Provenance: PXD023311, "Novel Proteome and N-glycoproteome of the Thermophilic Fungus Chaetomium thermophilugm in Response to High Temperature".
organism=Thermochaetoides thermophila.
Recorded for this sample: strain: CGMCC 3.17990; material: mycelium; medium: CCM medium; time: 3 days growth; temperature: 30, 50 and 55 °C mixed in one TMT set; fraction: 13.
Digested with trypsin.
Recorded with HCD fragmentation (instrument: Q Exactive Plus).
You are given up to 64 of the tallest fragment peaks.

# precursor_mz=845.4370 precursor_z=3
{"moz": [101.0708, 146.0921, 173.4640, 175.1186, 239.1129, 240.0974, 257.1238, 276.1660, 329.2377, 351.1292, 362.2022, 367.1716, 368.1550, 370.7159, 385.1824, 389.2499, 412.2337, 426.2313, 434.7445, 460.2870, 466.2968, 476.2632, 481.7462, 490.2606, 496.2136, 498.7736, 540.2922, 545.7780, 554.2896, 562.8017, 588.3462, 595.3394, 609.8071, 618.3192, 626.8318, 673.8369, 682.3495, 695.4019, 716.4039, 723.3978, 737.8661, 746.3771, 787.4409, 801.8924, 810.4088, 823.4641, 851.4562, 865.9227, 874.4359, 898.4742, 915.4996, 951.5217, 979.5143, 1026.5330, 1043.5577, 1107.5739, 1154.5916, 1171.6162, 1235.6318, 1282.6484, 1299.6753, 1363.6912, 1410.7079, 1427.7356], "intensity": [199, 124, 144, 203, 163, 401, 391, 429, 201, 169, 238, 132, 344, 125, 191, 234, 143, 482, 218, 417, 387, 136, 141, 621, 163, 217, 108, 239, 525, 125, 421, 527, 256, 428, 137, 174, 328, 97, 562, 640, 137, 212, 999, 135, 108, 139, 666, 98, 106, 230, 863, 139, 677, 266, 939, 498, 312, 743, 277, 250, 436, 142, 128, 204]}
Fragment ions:
175.1186 y1 +R
276.1660 y2 +T
389.2499 y3 +I
460.2870 y4 +A
588.3462 y5 +Q
716.4039 y6 +Q
787.4409 y7 +A
915.4996 y8 +Q
1043.5577 y9 +Q
1171.6162 y10 +Q
1299.6753 y11 +Q
1427.7356 y12 +Q
329.2377 b1 +[+229.1629]-V
466.2968 b2 +H
595.3394 b3 +E
723.3978 b4 +Q
362.2022 b4^2
851.4562 b5 +Q
426.2313 b5^2
979.5143 b6 +Q
490.2606 b6^2
1107.5739 b7 +Q
554.2896 b7^2
1235.6318 b8 +Q
618.3192 b8^2
1363.6912 b9 +Q
682.3495 b9^2
746.3771 b10^2 +Q
810.4088 b11^2 +Q
874.4359 b12^2 +Q
898.4742 y8-17
1026.5330 y9-17
1154.5916 y10-17
1282.6484 y11-17
1410.7079 y12-17
481.7462 b6-17^2
545.7780 b7-17^2
609.8071 b8-17^2
673.8369 b9-17^2
737.8661 b10-17^2
801.8924 b11-17^2
865.9227 b12-17^2
695.4019 a4
823.4641 a5
951.5217 a6
257.1238 QQ internal
385.1824 QQQ internal
101.0708 immonium Q
Putative peptide: [+229.1629]-VHEQQQQQQQQQAQQAITR (confidence 0.99)
Formula: C101[13C]4H173N36[15N]O36; Backbone bonds with an ion: 18 of 18; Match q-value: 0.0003; Residues the ladder does not order: none